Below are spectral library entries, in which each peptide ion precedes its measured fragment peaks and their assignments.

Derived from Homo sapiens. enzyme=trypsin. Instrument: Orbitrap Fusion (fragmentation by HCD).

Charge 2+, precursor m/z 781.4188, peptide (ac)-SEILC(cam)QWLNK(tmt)
102.055 (48) <a1>;
112.039 (36);
133.043 (48) <imm C(cam)>;
159.092 (47) <imm W>;
173.460 (106);
178.065 (34);
197.128 (20);
199.071 (34);
215.139 (19) <EI-28 internal>;
227.175 (15) <IL internal>;
230.170 (260) <intact tag>;
241.082 (520) <b2-18>;
243.134 (25) <EI internal>;
246.127 (22) <LC(cam)-28 internal>;
257.095 (15);
259.092 (334) <b2>;
272.174 (15);
274.122 (68) <LC(cam) internal>;
289.096 (179) <C(cam)Q internal>;
291.149 (20);
296.197 (15);
313.244 (42);
315.146 (21) <QW internal>;
326.171 (21);
330.270 (33);
344.181 (293) <a3>;
354.166 (56) <b3-18>;
372.156 (18);
372.176 (999) <b3>;
376.276 (348) <y1>;
402.180 (96) <LC(cam)Q internal>;
430.155 (15);
447.181 (24);
450.269 (27);
458.150 (16);
467.251 (30) <b4-18>;
473.291 (67) <y2-17>;
475.176 (68) <C(cam)QW internal>;
485.261 (345) <b4>;
490.319 (806) <y2>;
502.289 (22);
554.282 (37);
586.377 (39) <y3-17>;
588.262 (32) <LC(cam)QW internal>;
602.398 (16);
603.403 (731) <y3>;
614.373 (15);
645.291 (35) <b5>;
744.467 (17);
772.457 (48) <y4-17>;
789.483 (664) <y4>;
863.482 (16);
899.529 (39);
900.516 (162) <y5-17>;
904.535 (35);
917.543 (278) <y5>;
959.430 (73) <b7>;
1042.536 (22);
1059.559 (16);
1060.550 (73) <y6-17>;
1077.572 (428) <y6>;
1100.655 (22);
1173.633 (39) <y7-17>;
1190.657 (173) <y7>
Reliability: very high, 99%

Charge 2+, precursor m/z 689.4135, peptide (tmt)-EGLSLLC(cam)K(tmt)
110.071 (139);
133.043 (78) <imm C(cam)>;
173.150 (64);
173.455 (434);
173.464 (149);
226.118 (108);
230.170 (922) <intact tag>;
248.181 (98);
285.134 (48);
290.080 (49);
312.177 (54);
315.260 (71);
325.187 (49);
329.239 (75);
331.218 (97) <a1>;
334.187 (69);
341.228 (50);
343.254 (58);
359.212 (256) <b1>;
376.276 (333) <y1>;
416.235 (140) <b2>;
428.307 (164);
475.194 (119);
489.361 (69);
501.323 (158) <a3>;
529.318 (275) <b3>;
536.306 (318) <y2>;
541.391 (198);
612.429 (210);
616.352 (290) <b4>;
639.387 (64);
639.889 (80);
643.907 (80);
649.390 (276) <y3>;
650.385 (69);
671.315 (181);
675.404 (54);
679.916 (64);
680.408 (180) <prec-18^2>;
701.440 (53) <a5>;
729.435 (274) <b5>;
762.475 (135) <y4>;
770.383 (52);
772.460 (117);
774.403 (59);
775.406 (73);
842.522 (232) <b6>;
849.509 (381) <y5>;
888.489 (75);
958.523 (90);
962.590 (62) <y6>;
1001.572 (68);
1002.554 (107) <b7>;
1019.615 (304) <y7>;
1034.595 (126);
1072.560 (64);
1148.656 (213);
1203.684 (64);
1205.680 (104);
1218.715 (147);
1219.700 (628);
1220.696 (954);
1221.700 (999);
1223.701 (979)
Reliability: very high, 99%

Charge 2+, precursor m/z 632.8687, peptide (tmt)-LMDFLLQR
101.071 (55) <imm Q>;
110.071 (42);
112.087 (53) <imm R-17>;
116.071 (38);
120.081 (89) <imm F>;
136.076 (59);
158.092 (63) <y1-17>;
173.149 (31);
173.456 (259);
173.465 (48);
175.119 (570) <y1>;
188.160 (47);
230.170 (516) <intact tag>;
242.150 (86) <LQ internal>;
248.181 (49);
268.141 (66);
269.124 (94);
286.151 (211) <y2-17>;
303.177 (81) <y2>;
315.259 (182) <a1>;
343.254 (325) <b1>;
376.275 (90);
382.208 (76);
394.143 (34) <MDF internal>;
399.235 (92) <y3-17>;
416.262 (51) <y3>;
425.240 (35);
433.296 (57);
463.308 (33);
474.295 (101) <b2>;
517.339 (33);
529.347 (47) <y4>;
570.356 (35);
588.323 (41);
589.322 (974) <b3>;
602.860 (37);
623.862 (71) <prec-18^2>;
658.403 (32);
659.394 (58) <y5-17>;
665.368 (31);
676.415 (992) <y5>;
708.396 (43) <a4>;
712.391 (36);
735.391 (37);
736.391 (696) <b4>;
738.436 (47);
774.417 (39) <y6-17>;
791.441 (146) <y6>;
821.480 (134) <a5>;
841.432 (123);
848.477 (42);
849.475 (827) <b5>;
922.484 (437) <y7>;
934.576 (59);
962.560 (407) <b6>;
979.583 (43);
1035.566 (248);
1062.615 (32);
1089.583 (66);
1090.607 (198);
1092.585 (84);
1106.603 (447);
1107.604 (999);
1110.612 (747)
Reliability: very high, 99%